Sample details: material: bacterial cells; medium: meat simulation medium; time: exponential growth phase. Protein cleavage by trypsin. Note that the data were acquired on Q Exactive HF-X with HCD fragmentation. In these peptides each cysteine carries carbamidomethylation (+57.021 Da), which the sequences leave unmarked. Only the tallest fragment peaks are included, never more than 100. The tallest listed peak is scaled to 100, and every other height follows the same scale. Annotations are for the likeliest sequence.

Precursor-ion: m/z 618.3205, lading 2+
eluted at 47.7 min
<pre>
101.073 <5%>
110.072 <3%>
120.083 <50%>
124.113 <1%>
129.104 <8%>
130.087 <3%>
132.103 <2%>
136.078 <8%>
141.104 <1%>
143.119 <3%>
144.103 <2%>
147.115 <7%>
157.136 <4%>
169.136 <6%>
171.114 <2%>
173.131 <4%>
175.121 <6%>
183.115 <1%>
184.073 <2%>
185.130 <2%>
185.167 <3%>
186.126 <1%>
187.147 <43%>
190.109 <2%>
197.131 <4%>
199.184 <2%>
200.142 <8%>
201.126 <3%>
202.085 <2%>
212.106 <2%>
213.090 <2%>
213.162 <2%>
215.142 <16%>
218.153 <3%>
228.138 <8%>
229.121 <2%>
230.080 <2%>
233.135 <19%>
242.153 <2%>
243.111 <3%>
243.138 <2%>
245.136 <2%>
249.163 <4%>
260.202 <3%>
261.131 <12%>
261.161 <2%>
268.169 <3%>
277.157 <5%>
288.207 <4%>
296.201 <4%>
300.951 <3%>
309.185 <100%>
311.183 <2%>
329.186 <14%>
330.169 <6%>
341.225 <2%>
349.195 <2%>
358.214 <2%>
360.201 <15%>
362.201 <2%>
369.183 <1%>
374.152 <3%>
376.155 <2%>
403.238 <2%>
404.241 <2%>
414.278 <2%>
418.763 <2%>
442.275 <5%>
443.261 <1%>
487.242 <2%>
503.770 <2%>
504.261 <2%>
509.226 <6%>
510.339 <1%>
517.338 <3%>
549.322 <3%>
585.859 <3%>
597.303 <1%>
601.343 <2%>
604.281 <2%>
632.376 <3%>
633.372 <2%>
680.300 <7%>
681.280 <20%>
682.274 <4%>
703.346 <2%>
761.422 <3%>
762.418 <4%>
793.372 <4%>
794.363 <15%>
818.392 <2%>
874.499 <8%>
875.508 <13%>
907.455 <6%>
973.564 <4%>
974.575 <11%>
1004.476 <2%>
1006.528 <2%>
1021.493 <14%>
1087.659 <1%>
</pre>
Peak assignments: y1 = 147.12, y2 = 218.15, y3 = 349.20, y4 = 509.23, y6 = 681.28, y7 = 794.36, y8 = 907.46, y9 = 1021.49, b2 = 215.14, b3 = 329.19, b4 = 442.28, y1-H2O = 129.10, y1-NH3 = 130.09, y2-H2O = 200.14, y2-NH3 = 201.13, y9-NH3 = 1004.48, b2-H2O = 197.13, a2 = 187.15, a4 = 414.28, int(LNL) = 341.23
Top candidate: TLNLIGN[Deamidated]CMAK [0.98]
Modified residues: deamidation on N7
Calculated mass: 1234.6050 Da
Share of listed intensity explained: 30%
Backbone bonds with an ion: 8 of 10
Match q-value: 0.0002
Precursor neutral mass: 1234.626 Da
Stretches of unproven order: T1-L2, G6-N7